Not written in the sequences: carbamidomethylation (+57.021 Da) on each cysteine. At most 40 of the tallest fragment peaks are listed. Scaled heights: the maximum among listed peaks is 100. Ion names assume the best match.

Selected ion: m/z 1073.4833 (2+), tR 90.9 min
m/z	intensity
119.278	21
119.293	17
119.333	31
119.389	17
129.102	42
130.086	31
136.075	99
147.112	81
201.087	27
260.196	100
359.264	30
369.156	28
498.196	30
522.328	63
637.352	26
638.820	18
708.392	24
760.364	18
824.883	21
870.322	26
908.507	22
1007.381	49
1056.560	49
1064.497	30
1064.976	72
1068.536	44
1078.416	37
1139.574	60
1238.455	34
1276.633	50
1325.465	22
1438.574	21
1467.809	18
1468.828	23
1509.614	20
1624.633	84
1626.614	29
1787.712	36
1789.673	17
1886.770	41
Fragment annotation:
y1 147.11
y2 260.20
y3 359.26
y4 522.33
y5 637.35
y6 708.39
y8 908.51
y9 1068.54
y10 1139.57
y11 1276.63
y11++ 638.82
y13++ 760.36
y14++ 824.88
b3 369.16
b4 498.20
b7 870.32
b8 1007.38
b9 1078.42
b10 1238.46
b12 1438.57
b13 1509.61
b14 1624.63
b16 1886.77
y1-H2O 129.10
y1-NH3 130.09
p-NH3++ 1064.98
int AE 201.09
immonium Y 136.08
Peptide candidates:
1. [Gln->pyro-Glu]-QWAEENEHACSLADYVIK - 0.99
Theoretical neutral mass: 2144.9473 Da
Precursor error: +2.2 ppm
Share of listed intensity explained: 79%
Cleavages seen: 13 of 17
Neutral mass: 2144.952 Da
Residues whose order the peaks leave open: Q1-A3, N6-E7, S11-L12

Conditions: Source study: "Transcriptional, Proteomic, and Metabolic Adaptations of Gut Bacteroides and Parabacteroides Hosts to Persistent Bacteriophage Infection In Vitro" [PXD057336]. The protease used was trypsin. The fragmentation method was HCD, and the measurements were made on Orbitrap Exploris 480.